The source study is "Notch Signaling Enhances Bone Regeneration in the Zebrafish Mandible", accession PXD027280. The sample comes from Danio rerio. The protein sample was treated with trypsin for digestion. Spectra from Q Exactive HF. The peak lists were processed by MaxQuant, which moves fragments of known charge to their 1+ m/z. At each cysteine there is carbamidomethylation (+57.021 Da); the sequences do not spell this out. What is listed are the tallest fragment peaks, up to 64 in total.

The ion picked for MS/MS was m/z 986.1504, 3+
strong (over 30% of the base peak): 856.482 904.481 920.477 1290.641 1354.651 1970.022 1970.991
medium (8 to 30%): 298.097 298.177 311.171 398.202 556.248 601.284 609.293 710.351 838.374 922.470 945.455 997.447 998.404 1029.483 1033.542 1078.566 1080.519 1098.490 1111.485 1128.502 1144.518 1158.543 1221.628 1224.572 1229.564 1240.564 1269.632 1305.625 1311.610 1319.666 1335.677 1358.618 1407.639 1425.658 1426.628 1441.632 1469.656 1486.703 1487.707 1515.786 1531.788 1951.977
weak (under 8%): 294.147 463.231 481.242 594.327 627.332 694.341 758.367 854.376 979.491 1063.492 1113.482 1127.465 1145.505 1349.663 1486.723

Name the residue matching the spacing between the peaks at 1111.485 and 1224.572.
The gap amounts to 113.087; the matching residue is leucine or isoleucine (L/I) at residue mass 113.084.

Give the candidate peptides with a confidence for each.
HCPQAMICIISNPVNSTIPITSEVM[Oxidation]K - 99%

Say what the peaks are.
y8 920.477, y8-CH4SO 856.482, b7 838.374, b10 1224.572, b12 1425.658, b9 1111.485, internal NPV 311.171, b11 1311.610, b8 998.404, y14 1531.788, y6 710.351, y9 1033.542, b2 298.097, internal SNPV 398.202, y12 1335.677, y11 1221.628, y5 609.293, b12-H2O 1407.639, b9++ 556.248, internal PITSEV 627.332, y2 294.147

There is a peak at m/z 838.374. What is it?
The ion at m/z 838.374 is b7, corresponding to the first 7 residues (HCPQAMI), charge 1+.